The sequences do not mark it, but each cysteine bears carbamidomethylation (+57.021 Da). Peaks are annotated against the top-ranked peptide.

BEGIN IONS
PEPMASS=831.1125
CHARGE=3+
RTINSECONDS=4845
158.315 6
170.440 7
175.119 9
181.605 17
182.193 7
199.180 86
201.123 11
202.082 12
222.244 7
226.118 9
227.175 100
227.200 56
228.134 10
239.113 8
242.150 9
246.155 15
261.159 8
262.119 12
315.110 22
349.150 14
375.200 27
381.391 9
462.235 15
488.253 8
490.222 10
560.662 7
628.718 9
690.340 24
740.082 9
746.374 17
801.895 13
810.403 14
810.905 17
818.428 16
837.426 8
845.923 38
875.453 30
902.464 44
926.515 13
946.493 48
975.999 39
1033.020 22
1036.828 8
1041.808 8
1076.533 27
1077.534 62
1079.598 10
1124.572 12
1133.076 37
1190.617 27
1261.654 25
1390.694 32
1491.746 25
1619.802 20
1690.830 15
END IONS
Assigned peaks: y1 (175.119) | y2 (246.155) | y3 (375.200) | y4 (490.222) | y6 (690.340) | y7 (818.428) | y8 (875.453) | y9 (946.493) | y10 (1077.534) | y11 (1190.617) | y12 (1261.654) | y13 (1390.694) | y14 (1491.746) | y14^2+ (746.374) | y15 (1619.802) | y15^2+ (810.403) | y16 (1690.830) | y16^2+ (845.923) | y17^2+ (902.464) | y18^2+ (975.999) | y19^2+ (1033.020) | y20^2+ (1076.533) | y21^2+ (1133.076) | b2 (227.175) | y15-NH3^2+ (801.895) | y21-NH3^2+ (1124.572) | a2 (199.180) | internal LS (201.123) | internal SN (202.082) | internal FL (261.159) | internal NF (262.119) | internal SNF (349.150) | internal LSNF (462.235) | y15^2+ iso1 (810.905)
Leading candidate: ILLSNFLAQTEALMAGKTVDEAR (confidence 99%)
Modifications: none
Theoretical neutral mass: 2490.3152 Da
Precursor error: +0.2 ppm
Intensity explained: 79%
Bond coverage: 20 of 22
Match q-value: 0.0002
Organism: Drosophila melanogaster
Precursor neutral mass: 2490.316 Da
Residues whose order the peaks leave open: T18-V19

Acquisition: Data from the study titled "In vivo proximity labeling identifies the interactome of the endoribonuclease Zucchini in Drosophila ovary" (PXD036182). The origin of the sample is Drosophila melanogaster. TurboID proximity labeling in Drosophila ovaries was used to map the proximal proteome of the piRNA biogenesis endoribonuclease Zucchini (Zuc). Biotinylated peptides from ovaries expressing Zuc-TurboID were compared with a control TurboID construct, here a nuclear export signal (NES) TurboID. Conditions of this sample: material: ovary; extract: streptavidin-enriched biotinylated peptides. Enzyme used for proteolysis: trypsin. MS instrument: Orbitrap Eclipse | fragmentation: HCD.